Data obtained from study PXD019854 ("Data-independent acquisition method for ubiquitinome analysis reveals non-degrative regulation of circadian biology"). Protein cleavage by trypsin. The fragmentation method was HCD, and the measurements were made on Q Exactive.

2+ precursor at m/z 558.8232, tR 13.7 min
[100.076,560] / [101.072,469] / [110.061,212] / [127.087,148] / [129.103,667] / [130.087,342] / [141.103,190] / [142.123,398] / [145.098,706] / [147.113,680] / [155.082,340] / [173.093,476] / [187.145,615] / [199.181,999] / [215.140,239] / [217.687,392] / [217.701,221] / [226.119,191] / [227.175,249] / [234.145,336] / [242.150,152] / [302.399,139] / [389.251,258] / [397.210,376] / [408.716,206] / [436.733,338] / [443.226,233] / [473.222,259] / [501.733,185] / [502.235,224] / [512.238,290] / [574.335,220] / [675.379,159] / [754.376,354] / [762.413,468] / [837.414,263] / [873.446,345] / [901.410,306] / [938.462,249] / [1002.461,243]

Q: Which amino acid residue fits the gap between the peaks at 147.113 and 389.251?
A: The two peaks differ by 242.138; this matches lysine (K) with a diglycine remnant of ubiquitin, residue mass 242.138.

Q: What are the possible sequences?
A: LLQSTGQK[GG]K [99%]

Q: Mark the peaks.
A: 147.113 -> y(1), 389.251 -> y(2), 574.335 -> y(4), 675.379 -> y(5), 762.413 -> y(6), 227.175 -> b(2), 129.103 -> y(1)-H2O, 130.087 -> y(1)-NH3, 873.446 -> y(7)-NH3, 436.733 -> y(7)-H2O++, 199.181 -> a(2), 101.072 -> immonium Q

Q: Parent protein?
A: Cytochrome P450 7B1 (CYP7B1, O75881), residues 325 to 333.

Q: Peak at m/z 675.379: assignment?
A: Assignment for m/z 675.379: y(5), i.e. the last 5 residues (TGQKK), charge 1+.

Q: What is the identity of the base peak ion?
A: Ion: a(2). m/z: 199.181. Corresponds to the first 2 residues (LL), charge 1+, minus CO.